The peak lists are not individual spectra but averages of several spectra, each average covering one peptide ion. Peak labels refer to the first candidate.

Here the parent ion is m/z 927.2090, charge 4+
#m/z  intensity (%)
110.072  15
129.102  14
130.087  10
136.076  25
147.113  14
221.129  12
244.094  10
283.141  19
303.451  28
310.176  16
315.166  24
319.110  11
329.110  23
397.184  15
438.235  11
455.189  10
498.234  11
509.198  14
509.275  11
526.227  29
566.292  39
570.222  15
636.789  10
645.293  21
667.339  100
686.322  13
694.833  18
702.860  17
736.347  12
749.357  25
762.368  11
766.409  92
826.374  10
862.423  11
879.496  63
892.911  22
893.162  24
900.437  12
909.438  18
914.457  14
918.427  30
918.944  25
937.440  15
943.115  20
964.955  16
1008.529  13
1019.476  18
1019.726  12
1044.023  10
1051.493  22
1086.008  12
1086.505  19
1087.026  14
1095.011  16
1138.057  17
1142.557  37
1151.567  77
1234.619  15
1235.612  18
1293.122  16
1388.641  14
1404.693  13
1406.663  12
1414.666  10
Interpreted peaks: 147.113 = y1 +K; 310.176 = y2 +Y; 438.235 = y3 +Q; 509.275 = y4 +A; 566.292 = y5 +G; 667.339 = y6 +T; 766.409 = y7 +V; 879.496 = y8 +L; 1008.529 = y9 +E; 1404.693 = y13; 702.860 = y13++; 455.189 = b4; 570.222 = b5 +D; 826.374 = b7 +KQ; 645.293 = b11++; 1388.641 = b12 +V; 694.833 = b12++; 909.438 = b16++; 1051.493 = b18++ +HF; 1095.011 = b19++ +S; 1151.567 = b20++ +L; 1235.612 = b22++ +PA; 943.115 = b25+++ +NNE; 129.102 = y1-H2O; 130.087 = y1-NH3; 1044.023 = y19-NH3++; 636.789 = b11-NH3++; 686.322 = b12-NH3++; 736.347 = b13-H2O++; 900.437 = b16-H2O++; 1086.008 = b19-H2O++; 1086.505 = b19-NH3++; 1142.557 = b20-H2O++; 244.094 = int NE; 283.141 = int PAN; 397.184 = int PANN; 526.227 = int PANNE; 110.072 = H immonium; 136.076 = Y immonium
Candidate: TDTHDKQYTQAVTLQSHFSLPANNELVTGAQYK (0.99)
Bonds covered: 19 of 32 | Order taken from the database: T1-H4, K6-Q7, Y8-A11, T13-S16, H17-F18, P21-A22

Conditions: Sample species: Escherichia coli. The fragments were produced by HCD.